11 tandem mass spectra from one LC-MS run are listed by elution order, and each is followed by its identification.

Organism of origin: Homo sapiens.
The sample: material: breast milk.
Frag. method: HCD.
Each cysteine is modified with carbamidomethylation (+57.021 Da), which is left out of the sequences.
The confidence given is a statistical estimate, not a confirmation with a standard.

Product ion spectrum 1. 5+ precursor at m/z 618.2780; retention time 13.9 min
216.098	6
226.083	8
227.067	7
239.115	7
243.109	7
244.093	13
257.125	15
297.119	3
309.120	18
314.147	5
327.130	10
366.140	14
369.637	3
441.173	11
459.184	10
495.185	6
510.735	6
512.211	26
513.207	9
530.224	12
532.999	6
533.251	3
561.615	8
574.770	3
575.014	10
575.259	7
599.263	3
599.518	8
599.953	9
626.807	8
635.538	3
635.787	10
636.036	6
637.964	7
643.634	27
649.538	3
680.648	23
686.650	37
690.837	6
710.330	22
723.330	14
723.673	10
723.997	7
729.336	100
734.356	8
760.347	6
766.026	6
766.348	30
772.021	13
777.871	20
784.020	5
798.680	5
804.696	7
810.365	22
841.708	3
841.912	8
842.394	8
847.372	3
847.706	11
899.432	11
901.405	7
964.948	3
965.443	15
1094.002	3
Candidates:
1. ESQNAQDQGAEMDKSSQETQRSEHKTH at M+1: probable
Intensity explained: 60%
Organism: Homo sapiens
Assignments: int SQ (216.098) | y2-H2O (239.115) | int QN (243.109) | int QD (244.093) | y2 (257.125) | int QNA (314.147) | b3-H2O (327.130) | b4-H2O (441.173) | b4 (459.184) | b5-H2O (512.211) | b5 (530.224) | y14^3 (561.615) | y15^3 (599.953) | y10^2 (626.807) | y16^3 (643.634) | y17^3 (686.650) | y11^2 (690.837) | y18^3 (710.330) | y19^3 (729.336) | y12^2 (734.356) | y20^3 (772.021) | y13^2 (777.871) | y21^3 (810.365) | y14^2 (841.912) | y15^2 (899.432) | y16^2 (964.948) | y16^2 M+1 (965.443)

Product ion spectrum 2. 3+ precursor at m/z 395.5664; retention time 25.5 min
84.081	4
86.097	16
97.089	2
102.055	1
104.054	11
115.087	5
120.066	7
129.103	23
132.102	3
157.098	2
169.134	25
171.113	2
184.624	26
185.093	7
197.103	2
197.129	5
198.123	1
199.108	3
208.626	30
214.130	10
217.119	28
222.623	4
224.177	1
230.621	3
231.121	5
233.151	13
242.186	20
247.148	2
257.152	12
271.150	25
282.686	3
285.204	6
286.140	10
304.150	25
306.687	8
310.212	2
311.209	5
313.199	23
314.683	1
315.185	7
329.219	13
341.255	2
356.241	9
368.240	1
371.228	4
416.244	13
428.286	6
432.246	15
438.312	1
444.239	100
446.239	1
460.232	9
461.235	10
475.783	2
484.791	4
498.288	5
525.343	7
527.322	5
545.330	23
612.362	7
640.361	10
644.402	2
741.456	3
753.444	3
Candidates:
1. GRVMPVLKSPT: confident
Error: +2.2 ppm
Intensity explained: 71%
Organism: Homo sapiens
Assignments: immonium K-NH3 (84.081) | immonium L/I (86.097) | y1-H2O (102.055) | immonium M (104.054) | y1 (120.066) | int SP-CO (157.098) | int PV-CO (169.134) | int SP (185.093) | b2-NH3 (197.103) | int PV (197.129) | y2-H2O (199.108) | b2 (214.130) | y2 (217.119) | b4^2 (222.623) | int LK (242.186) | b5^2 (271.150) | a3 (285.204) | y3-H2O (286.140) | y3 (304.150) | int PVL (310.212) | int LKS-H2O (311.209) | b3 (313.199) | int LKS (329.219) | int VLK (341.255) | y7^2 (371.228) | a4 (416.244) | int VLKS (428.286) | y4 (432.246) | b4 (444.239) | b9-H2O^2 (475.783) | b9^2 (484.791) | int PVLKS (525.343) | y5-H2O (527.322) | y5 (545.330) | a6 (612.362) | b6 (640.361) | y6 (644.402) | y7 (741.456) | b7 (753.444)

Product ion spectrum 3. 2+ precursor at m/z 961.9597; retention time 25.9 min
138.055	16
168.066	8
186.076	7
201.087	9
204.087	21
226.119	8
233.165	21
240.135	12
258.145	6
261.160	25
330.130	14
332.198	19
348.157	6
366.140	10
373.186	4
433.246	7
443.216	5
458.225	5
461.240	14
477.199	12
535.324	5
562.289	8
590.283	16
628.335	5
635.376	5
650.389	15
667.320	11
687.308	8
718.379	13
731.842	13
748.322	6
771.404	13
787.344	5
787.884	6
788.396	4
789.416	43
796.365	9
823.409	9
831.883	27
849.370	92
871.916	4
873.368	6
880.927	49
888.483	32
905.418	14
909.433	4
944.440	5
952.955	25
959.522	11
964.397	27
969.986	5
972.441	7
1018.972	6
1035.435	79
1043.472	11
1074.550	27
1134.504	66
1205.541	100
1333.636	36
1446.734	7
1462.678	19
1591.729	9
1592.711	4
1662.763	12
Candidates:
1. LFAEEKAVADTRDQADGS: confident
Error: +1.6 ppm
Intensity explained: 84%
Organism: Homo sapiens
Assignments: int AE (201.087) | a2 (233.165) | int EK-H2O (240.135) | int EK (258.145) | b2 (261.160) | int AEE (330.130) | b3 (332.198) | int FAE (348.157) | int DTR (373.186) | a4 (433.246) | int AEEK (458.225) | b4 (461.240) | y5 (477.199) | a5 (562.289) | b5 (590.283) | y13^2 (667.320) | b6 (718.379) | y14^2 (731.842) | y7 (748.322) | b7-H2O (771.404) | b7 (789.416) | y15^2 (796.365) | b15^2 (823.409) | y16^2 (831.883) | y8 (849.370) | b16-H2O^2 (871.916) | b16^2 (880.927) | b8 (888.483) | y17^2 (905.418) | b17^2 (909.433) | prec-H2O^2 (952.955) | b9 (959.522) | y9 (964.397) | y10 (1035.435) | b10 (1074.550) | y11 (1134.504) | y12 (1205.541) | y13 (1333.636) | b13 (1446.734) | y14 (1462.678) | y15 (1591.729) | y16 (1662.763)

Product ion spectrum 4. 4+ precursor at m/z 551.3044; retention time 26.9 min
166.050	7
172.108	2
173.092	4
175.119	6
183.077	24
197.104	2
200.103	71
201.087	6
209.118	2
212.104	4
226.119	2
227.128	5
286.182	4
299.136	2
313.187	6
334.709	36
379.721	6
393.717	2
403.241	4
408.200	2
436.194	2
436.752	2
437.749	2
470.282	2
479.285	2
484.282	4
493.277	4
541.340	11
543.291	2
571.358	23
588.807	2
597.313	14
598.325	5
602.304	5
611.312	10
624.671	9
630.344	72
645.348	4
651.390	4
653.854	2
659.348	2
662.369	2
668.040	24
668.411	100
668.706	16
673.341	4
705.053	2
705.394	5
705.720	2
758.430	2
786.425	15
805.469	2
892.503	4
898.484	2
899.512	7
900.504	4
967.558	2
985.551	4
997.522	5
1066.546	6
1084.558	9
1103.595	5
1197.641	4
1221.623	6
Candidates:
1. AQIPQRQYLPNSHPPTVVR at M+1: probable
Intensity explained: 68%
Organism: Homo sapiens
Assignments: a2 (172.108) | y1 (175.119) | b2-NH3 (183.077) | b2 (200.103) | int PN (212.104) | int PQ (226.119) | y5^2 (286.182) | int PNS (299.136) | b3 (313.187) | y6^2 (334.709) | y7^2 (403.241) | int PNSH (436.194) | y8-H2O^2 (437.749) | y5 (571.358) | y16^3 (630.344) | y6-NH3 (651.390) | y17^3 (668.040) | y6 (668.411) | int PQRQY (673.341) | int PQRQYL (786.425) | y7 (805.469) | y8 (892.503) | y10 (1103.595)

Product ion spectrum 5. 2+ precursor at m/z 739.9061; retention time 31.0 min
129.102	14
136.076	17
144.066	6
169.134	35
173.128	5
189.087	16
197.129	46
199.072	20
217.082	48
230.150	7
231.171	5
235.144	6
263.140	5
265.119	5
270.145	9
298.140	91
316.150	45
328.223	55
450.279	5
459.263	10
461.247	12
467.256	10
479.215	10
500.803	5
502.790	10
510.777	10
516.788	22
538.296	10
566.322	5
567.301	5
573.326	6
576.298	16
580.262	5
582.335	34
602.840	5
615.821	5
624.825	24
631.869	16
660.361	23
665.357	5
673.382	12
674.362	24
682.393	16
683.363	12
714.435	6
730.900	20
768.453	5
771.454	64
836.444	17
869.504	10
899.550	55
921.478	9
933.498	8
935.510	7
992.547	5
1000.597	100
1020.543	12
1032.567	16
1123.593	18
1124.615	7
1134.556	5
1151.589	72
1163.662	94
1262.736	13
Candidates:
1. DTVYTKGRVMPVL: confident
Error: +0.9 ppm
Intensity explained: 84%
Organism: Homo sapiens
Assignments: immonium Y (136.076) | int PV-CO (169.134) | a2 (189.087) | int PV (197.129) | b2-H2O (199.072) | b2 (217.082) | int TK (230.150) | y2 (231.171) | int VY-CO (235.144) | int VY (263.140) | int YT (265.119) | b3-H2O (298.140) | b3 (316.150) | y3 (328.223) | y8^2 (450.279) | y4 (459.263) | b8^2 (461.247) | b4 (479.215) | y9^2 (500.803) | b9^2 (510.777) | y10-H2O^2 (573.326) | b10^2 (576.298) | b5 (580.262) | y10^2 (582.335) | b11-H2O^2 (615.821) | b11^2 (624.825) | y11^2 (631.869) | b12-H2O^2 (665.357) | y12-H2O^2 (673.382) | b12^2 (674.362) | y12^2 (682.393) | y6 (714.435) | prec-H2O^2 (730.900) | y7 (771.454) | y8 (899.550) | b8 (921.478) | a9 (992.547) | y9 (1000.597) | b9 (1020.543) | a10 (1123.593) | b10-NH3 (1134.556) | b10 (1151.589) | y10 (1163.662) | y11 (1262.736)

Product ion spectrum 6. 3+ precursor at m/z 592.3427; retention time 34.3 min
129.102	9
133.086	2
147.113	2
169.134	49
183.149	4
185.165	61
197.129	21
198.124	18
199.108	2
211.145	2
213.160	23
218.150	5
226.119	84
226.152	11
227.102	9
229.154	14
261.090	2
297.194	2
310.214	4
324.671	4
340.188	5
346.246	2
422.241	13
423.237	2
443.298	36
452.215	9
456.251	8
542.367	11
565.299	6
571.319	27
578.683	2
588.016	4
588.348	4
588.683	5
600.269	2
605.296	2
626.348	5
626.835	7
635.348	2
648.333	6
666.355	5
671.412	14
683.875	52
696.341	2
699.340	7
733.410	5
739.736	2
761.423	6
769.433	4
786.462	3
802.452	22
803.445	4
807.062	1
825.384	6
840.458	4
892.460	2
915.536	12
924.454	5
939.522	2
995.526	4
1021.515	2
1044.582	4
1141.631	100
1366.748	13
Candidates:
1. VLPVPQPEIMEVPKAK: confident
Error: -0.0 ppm
Intensity explained: 86%
Organism: Homo sapiens
Assignments: y1-H2O (129.102) | y1 (147.113) | int PV-CO (169.134) | int LP-CO (183.149) | a2 (185.165) | int PV (197.129) | int PQ-CO (198.124) | int PE-CO (199.108) | int LP (211.145) | b2 (213.160) | y2 (218.150) | int PQ (226.119) | int PE (227.102) | int ME (261.090) | int PKA (297.194) | b3 (310.214) | int PEI (340.188) | y3 (346.246) | int PVPQ (422.241) | y4 (443.298) | int PQPE (452.215) | y5 (542.367) | int PQPEI (565.299) | y10^2 (571.319) | int PEIME (600.269) | y11-H2O^2 (626.348) | y11-NH3^2 (626.835) | y11^2 (635.348) | int PVPQPE (648.333) | y6 (671.412) | y12^2 (683.875) | int PQPEIM (696.341) | int PEIMEV (699.340) | y13^2 (733.410) | y7 (802.452) | y8 (915.536) | y9 (1044.582) | y10 (1141.631) | y12 (1366.748)

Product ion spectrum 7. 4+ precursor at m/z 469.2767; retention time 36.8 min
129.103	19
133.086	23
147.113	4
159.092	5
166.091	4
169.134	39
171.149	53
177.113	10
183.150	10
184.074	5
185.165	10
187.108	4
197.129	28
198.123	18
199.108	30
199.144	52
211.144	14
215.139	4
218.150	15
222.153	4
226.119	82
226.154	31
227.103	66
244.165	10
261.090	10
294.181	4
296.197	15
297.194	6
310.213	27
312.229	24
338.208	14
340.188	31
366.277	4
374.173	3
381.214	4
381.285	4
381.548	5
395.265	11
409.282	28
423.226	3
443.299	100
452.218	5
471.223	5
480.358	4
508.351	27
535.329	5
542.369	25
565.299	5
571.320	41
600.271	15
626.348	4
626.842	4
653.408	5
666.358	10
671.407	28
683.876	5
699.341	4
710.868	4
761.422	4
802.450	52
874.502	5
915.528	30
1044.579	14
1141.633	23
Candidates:
1. VVLPVPQPEIMEVPKAK: confident
Error: +1.6 ppm
Intensity explained: 86%
Organism: Homo sapiens
Assignments: y1-H2O (129.103) | y1 (147.113) | int PV-CO (169.134) | a2 (171.149) | int LP-CO (183.150) | int PV (197.129) | int PQ-CO (198.123) | int PE-CO (199.108) | b2 (199.144) | int LP (211.144) | y2 (218.150) | y4^2 (222.153) | int PQ (226.119) | int PK (226.154) | int PE (227.103) | int ME (261.090) | int PVP (294.181) | int PKA (297.194) | int VLP (310.213) | b3 (312.229) | int PEI (340.188) | int EIM (374.173) | y10^3 (381.214) | a4 (381.285) | y10^3 M+1 (381.548) | b4 (409.282) | y4 (443.299) | int PQPE (452.218) | a5 (480.358) | b5 (508.351) | y5 (542.369) | int PQPEI (565.299) | y10^2 (571.320) | int PEIME (600.271) | y11-H2O^2 (626.348) | y11-NH3^2 (626.842) | y6 (671.407) | y12^2 (683.876) | int PEIMEV (699.341) | y7 (802.450) | y8 (915.528) | y9 (1044.579) | y10 (1141.633)

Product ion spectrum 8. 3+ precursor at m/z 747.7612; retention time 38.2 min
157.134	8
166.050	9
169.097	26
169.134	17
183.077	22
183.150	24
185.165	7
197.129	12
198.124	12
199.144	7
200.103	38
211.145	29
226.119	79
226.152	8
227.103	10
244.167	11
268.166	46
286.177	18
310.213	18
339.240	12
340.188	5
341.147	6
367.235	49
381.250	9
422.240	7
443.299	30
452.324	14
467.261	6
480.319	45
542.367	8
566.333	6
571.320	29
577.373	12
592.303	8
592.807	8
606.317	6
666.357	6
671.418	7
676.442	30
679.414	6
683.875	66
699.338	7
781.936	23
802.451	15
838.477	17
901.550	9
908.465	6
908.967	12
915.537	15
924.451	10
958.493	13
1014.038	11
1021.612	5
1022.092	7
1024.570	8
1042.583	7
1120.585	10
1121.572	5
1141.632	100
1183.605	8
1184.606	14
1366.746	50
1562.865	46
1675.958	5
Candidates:
1. AQPAVVLPVPQPEIMEVPKAK: confident
Error: +0.7 ppm
Intensity explained: 75%
Organism: Homo sapiens
Assignments: int PA (169.097) | int PV-CO (169.134) | b2-NH3 (183.077) | int LP-CO (183.150) | int PV (197.129) | int QP-CO (198.124) | int VV (199.144) | b2 (200.103) | int LP (211.145) | int QP (226.119) | int PE (227.103) | int PAV (268.166) | int VLP (310.213) | int PEI (340.188) | int PAVV (367.235) | int PVPQ (422.240) | y4 (443.299) | b5 (467.261) | int PAVVL (480.319) | y5 (542.367) | b6 (566.333) | y10^2 (571.320) | int PAVVLP (577.373) | b7 (679.414) | y12^2 (683.875) | int PEIMEV (699.338) | y14^2 (781.936) | y7 (802.451) | y15^2 (838.477) | y8 (915.537) | y10 (1141.632) | y12 (1366.746) | y14 (1562.865) | y15 (1675.958)

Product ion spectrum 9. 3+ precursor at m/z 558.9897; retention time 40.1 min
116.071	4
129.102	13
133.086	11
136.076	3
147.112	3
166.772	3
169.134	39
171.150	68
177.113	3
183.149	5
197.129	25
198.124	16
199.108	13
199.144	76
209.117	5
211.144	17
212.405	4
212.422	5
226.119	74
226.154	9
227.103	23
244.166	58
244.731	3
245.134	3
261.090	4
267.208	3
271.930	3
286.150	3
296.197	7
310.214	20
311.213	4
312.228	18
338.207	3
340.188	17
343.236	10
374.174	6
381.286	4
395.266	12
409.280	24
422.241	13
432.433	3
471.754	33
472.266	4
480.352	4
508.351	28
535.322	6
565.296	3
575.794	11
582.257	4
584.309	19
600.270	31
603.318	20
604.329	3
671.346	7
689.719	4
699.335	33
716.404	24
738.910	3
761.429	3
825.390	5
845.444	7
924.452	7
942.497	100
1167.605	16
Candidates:
1. VVLPVPQPEIMEVPK: confident
Error: +2.8 ppm
Intensity explained: 88%
Organism: Homo sapiens
Assignments: y1-H2O (129.102) | y1 (147.112) | int PV-CO (169.134) | a2 (171.150) | int LP-CO (183.149) | int PV (197.129) | int PQ-CO (198.124) | int PE-CO (199.108) | b2 (199.144) | int LP (211.144) | int PQ (226.119) | y2-H2O (226.154) | int PE (227.103) | y2 (244.166) | int IM (245.134) | int ME (261.090) | int VLP (310.214) | b3 (312.228) | int PEI (340.188) | y3 (343.236) | int EIM (374.174) | a4 (381.286) | b4 (409.280) | int PVPQ (422.241) | y8^2 (471.754) | a5 (480.352) | b5 (508.351) | int PQPEI (565.296) | y10-NH3^2 (575.794) | y10^2 (584.309) | int PEIME (600.270) | y5 (603.318) | int PEIMEV (699.335) | y6 (716.404) | y13^2 (738.910) | y7 (845.444) | y8 (942.497) | y10 (1167.605)

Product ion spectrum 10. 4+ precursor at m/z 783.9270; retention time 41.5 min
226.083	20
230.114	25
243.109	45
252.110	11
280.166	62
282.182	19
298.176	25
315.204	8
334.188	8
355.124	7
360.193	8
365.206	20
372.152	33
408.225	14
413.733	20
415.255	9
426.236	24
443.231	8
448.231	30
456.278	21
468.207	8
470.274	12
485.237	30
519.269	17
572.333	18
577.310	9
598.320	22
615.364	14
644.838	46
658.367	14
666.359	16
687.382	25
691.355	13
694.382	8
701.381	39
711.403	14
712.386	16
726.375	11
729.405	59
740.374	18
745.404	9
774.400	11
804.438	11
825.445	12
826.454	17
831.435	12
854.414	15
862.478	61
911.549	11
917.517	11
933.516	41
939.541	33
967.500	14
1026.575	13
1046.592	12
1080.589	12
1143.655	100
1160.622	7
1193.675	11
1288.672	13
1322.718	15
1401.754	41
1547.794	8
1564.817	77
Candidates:
1. NQELLLNPTHQIYPVTQPLAPVHNPISV: confident
Error: +0.7 ppm
Intensity explained: 70%
Organism: Homo sapiens
Assignments: b2-NH3 (226.083) | int TQ (230.114) | b2 (243.109) | int HN (252.110) | int PVT-H2O (280.166) | int PLA (282.182) | int PVT (298.176) | int PVH (334.188) | b3-NH3 (355.124) | int YPV (360.193) | b3 (372.152) | y4 (415.255) | int LNPT (426.236) | int PVHN (448.231) | b4-NH3 (468.207) | b4 (485.237) | y11^2 (572.333) | int PTHQI (577.310) | b5 (598.320) | int PLAPVH (615.364) | b11^2 (644.838) | int PVHNPI (658.367) | y6 (666.359) | b6-NH3 (694.382) | b12^2 (701.381) | b6 (711.403) | int PTHQIY (740.374) | b13-NH3^2 (774.400) | b7 (825.445) | b14^2 (831.435) | y8 (862.478) | y9 (933.516) | y10 (1046.592) | y11 (1143.655) | b11 (1288.672) | b12 (1401.754) | b13-NH3 (1547.794) | b13 (1564.817)

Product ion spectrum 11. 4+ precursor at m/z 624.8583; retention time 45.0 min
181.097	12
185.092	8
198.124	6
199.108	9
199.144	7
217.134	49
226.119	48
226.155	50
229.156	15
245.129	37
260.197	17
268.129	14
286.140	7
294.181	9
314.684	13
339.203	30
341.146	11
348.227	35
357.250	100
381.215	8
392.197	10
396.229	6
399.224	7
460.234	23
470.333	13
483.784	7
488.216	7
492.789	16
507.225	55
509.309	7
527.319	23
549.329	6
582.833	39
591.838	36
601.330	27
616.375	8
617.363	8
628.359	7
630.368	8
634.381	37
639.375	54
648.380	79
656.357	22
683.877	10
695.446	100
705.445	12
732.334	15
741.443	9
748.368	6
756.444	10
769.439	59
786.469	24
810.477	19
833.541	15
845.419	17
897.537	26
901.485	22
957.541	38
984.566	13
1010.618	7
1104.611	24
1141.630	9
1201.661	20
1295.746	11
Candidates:
1. GRVM(ox)PVLKSPTIPFFDPQIPKL: confident
Error: +2.7 ppm
Intensity explained: 84%
Organism: Homo sapiens
Assignments: int PT-H2O (181.097) | int SP (185.092) | int PQ-CO (198.124) | int PT (199.108) | int PF-CO (217.134) | int PQ (226.119) | int PK (226.155) | int PF (245.129) | y2 (260.197) | int SPT-H2O (268.129) | int SPT (286.140) | int PQI (339.203) | int DPQ (341.146) | y6^2 (348.227) | y3 (357.250) | int PFF (392.197) | int SPTI (399.224) | b4 (460.234) | y4 (470.333) | b9-H2O^2 (483.784) | int FDPQ (488.216) | b9^2 (492.789) | int PFFD (507.225) | b11-H2O^2 (582.833) | b11^2 (591.838) | y10^2 (601.330) | a6 (628.359) | b12-H2O^2 (639.375) | b12^2 (648.380) | b6 (656.357) | y6 (695.446) | b7-CH4SO (705.445) | int PFFDPQ (732.334) | a7 (741.443) | b7 (769.439) | y7 (810.477) | b8-CH4SO (833.541) | b8 (897.537) | b16^2 (901.485) | y8 (957.541) | b9 (984.566) | y9 (1104.611) | y10 (1201.661) | b12 (1295.746)